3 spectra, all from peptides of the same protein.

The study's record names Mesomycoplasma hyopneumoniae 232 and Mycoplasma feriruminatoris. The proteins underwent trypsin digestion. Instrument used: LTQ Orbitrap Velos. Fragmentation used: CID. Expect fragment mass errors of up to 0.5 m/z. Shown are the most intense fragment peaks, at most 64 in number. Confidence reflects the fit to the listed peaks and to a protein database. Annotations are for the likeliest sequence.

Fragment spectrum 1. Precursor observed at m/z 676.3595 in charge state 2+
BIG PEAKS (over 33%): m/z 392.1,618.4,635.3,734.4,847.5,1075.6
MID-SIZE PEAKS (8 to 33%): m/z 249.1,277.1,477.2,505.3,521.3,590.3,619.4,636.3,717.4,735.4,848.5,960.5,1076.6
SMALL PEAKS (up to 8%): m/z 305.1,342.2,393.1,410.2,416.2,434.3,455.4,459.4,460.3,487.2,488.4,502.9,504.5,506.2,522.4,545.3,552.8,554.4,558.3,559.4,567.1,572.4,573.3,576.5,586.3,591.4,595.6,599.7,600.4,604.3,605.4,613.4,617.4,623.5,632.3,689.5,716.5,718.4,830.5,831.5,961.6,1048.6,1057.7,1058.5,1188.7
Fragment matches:
mz,ion
305.1,y3+ +SAK
434.3,y4+ +E
521.3,y5+ +S
635.3,y6+ +N
734.4,y7+ +V
847.5,y8+ +L
960.5,y9+ +L
1075.6,y10+ +D
277.1,b2+ +YL
392.1,b3+ +D
505.3,b4+ +L
618.4,b5+ +L
717.4,b6+ +V
617.4,y6-H2O+
830.5,y8-NH3+
1058.5,y10-NH3+
487.2,b4-H2O+
600.4,b5-H2O+
249.1,a2+
477.2,a4+
590.3,a5+
393.1,b3+ 13C
506.2,b4+ 13C
522.4,y5+ 13C
619.4,b5+ 13C
636.3,y6+ 13C
718.4,b6+ 13C
735.4,y7+ 13C
848.5,y8+ 13C
961.6,y9+ 13C
1076.6,y10+ 13C
Candidate sequences:
- YLDLLVNSESAK, 99%

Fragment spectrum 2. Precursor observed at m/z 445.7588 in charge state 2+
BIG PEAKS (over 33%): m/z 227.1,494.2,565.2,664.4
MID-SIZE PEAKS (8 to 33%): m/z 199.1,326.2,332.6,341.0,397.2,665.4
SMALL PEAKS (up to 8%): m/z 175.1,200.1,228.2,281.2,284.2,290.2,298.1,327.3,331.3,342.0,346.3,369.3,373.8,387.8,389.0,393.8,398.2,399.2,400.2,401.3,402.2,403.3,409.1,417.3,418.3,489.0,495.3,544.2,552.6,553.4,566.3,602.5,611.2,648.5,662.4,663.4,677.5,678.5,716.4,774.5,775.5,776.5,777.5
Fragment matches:
mz,ion
494.2,y4+
565.2,y5+ +A
664.4,y6+ +V
332.6,y6++
777.5,y7+ +L
227.1,b2+ +LL
326.2,b3+ +V
397.2,b4+ +A
199.1,a2+
369.3,a4+
398.2,b4+ 13C
495.3,y4+ 13C
566.3,y5+ 13C
665.4,y6+ 13C
Candidate sequences:
- LLVAGFDR, 99%

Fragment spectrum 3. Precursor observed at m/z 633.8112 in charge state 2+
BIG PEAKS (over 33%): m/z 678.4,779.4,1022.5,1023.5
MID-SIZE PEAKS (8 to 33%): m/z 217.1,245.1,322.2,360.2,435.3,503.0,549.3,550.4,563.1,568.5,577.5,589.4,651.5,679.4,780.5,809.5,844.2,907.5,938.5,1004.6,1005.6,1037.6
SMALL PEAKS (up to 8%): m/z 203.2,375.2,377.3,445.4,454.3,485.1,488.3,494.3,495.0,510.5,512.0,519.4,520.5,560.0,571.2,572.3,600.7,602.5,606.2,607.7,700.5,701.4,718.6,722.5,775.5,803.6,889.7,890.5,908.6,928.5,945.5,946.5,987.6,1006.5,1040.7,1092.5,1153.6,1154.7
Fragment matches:
mz,ion
322.2,y2+ +FR
435.3,y3+ +L
549.3,y4+ +N
678.4,y5+ +E
779.4,y6+ +T
907.5,y7+ +Q
454.3,y7++
1022.5,y8+ +D
1153.6,y9+ +M
577.5,y9++
245.1,b2+ +IM
360.2,b3+ +D
488.3,b4+ +Q
589.4,b5+ +T
945.5,b8+ +ENL
1092.5,b9+ +F
890.5,y7-NH3+
1005.6,y8-NH3+
571.2,b5-H2O+
700.5,b6-H2O+
701.4,b6-NH3+
928.5,b8-NH3+
217.1,a2+
550.4,y4+ 13C
679.4,y5+ 13C
780.5,y6+ 13C
908.6,y7+ 13C
946.5,b8+ 13C
1006.5,y8-NH3+ 13C
1023.5,y8+ 13C
Candidate sequences:
- IMDQTENLFR, 99%

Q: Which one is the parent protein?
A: Lysine--tRNA ligase (lysS, Q4A8F8, Mesomycoplasma hyopneumoniae).

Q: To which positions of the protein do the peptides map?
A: YLDLLVNSESAK (157-168), LLVAGFDR (233-240), IMDQTENLFR (276-285).

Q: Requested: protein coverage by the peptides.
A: A total of 30 of 491 residues (6%).